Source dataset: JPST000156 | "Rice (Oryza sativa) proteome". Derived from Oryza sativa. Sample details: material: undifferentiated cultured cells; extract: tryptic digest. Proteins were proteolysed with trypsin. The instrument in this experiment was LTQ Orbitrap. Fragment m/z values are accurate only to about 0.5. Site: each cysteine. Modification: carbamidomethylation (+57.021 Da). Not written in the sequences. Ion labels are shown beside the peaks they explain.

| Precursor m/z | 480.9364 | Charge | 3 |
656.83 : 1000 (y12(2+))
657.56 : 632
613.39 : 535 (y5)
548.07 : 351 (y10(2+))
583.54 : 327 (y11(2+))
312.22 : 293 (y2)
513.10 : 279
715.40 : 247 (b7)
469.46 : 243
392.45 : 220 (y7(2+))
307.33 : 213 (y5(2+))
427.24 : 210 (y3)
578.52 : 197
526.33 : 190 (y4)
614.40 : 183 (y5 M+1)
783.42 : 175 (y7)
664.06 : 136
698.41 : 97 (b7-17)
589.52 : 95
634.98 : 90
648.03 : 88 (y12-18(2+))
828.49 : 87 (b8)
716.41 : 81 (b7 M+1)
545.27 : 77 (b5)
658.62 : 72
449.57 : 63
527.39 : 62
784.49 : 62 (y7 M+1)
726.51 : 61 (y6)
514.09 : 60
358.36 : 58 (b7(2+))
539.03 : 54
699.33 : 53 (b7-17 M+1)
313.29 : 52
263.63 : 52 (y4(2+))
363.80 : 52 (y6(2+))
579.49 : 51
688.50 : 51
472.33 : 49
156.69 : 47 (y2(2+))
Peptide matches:
1) KFAPTIGISVDHR | 99%
Modifications: none
Formula: C65H105N19O18
Monoisotopic mass: 1439.7885 Da
Explained intensity: 69%
Bond coverage: 10 of 12
From protein: 60S ribosomal protein L13 (Os06g0115500, A0A0P0WS58)
Protein positions: 88-100
Species: Oryza sativa
Residues the ladder does not order: P4-T5, H12-R13